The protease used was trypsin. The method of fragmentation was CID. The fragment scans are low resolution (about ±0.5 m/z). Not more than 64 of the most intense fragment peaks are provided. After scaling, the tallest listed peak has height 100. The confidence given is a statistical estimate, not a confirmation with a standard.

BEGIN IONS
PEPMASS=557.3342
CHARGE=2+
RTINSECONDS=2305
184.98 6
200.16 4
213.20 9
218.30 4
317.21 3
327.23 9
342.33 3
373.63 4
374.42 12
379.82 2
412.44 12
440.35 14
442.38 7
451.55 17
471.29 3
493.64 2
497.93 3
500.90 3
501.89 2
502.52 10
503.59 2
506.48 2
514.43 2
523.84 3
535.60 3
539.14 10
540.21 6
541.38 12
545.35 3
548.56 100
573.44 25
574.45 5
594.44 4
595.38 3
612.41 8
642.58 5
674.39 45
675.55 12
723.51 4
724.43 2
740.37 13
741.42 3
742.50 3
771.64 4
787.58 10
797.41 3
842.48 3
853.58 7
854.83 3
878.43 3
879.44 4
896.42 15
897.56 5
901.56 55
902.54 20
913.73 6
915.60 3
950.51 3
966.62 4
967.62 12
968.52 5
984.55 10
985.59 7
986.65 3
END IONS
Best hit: LVNLTAQGVAK, very strong
Modified residues: none
Chemical formula: C49H88N14O15
Monoisotopic mass: 1112.6554 Da
Matched intensity: 79%
Bond coverage: 10 of 10
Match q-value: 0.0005
Taxon: Butyrivibrio fibrisolvens
Residues the ladder does not order: none
Annotation: 218.30 -> y2 | 317.21 -> y3 | 374.42 -> y4 | 502.52 -> y5 | 573.44 -> y6 | 674.39 -> y7 | 787.58 -> y8 | 901.56 -> y9 | 451.55 -> y9^2 | 500.90 -> y10^2 | 213.20 -> b2 | 327.23 -> b3 | 440.35 -> b4 | 541.38 -> b5 | 612.41 -> b6 | 740.37 -> b7 | 797.41 -> b8 | 896.42 -> b9 | 967.62 -> b10 | 200.16 -> y2-18 | 594.44 -> b6-18 | 723.51 -> b7-17 | 879.44 -> b9-17 | 950.51 -> b10-17 | 412.44 -> a4 | 548.56 -> precursor-18^2 | 503.59 -> y5+i | 574.45 -> y6+i | 675.55 -> y7+i | 741.42 -> b7+i | 897.56 -> b9+i | 902.54 -> y9+i | 968.52 -> b10+i